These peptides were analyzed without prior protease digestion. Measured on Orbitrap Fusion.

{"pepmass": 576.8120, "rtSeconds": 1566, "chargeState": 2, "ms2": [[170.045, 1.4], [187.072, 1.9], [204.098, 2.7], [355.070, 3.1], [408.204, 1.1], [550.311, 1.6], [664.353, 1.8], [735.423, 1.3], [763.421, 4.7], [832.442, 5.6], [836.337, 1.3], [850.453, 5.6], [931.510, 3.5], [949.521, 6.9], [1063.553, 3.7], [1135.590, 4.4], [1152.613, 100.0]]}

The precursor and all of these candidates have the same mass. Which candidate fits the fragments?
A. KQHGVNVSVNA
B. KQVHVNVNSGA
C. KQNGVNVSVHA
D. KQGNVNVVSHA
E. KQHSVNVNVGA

A. Totals of matched b and y ions: 6 for A, 1 for B, 1 for C, 1 for D and 1 for E.

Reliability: 99%
Ions assigned: 187.072 (y2-NH3) | 204.098 (y2) | 550.311 (b5) | 664.353 (b6) | 735.423 (a7) | 763.421 (b7) | 832.442 (b8-H2O) | 850.453 (b8) | 931.510 (b9-H2O) | 949.521 (b9) | 1152.613 (p)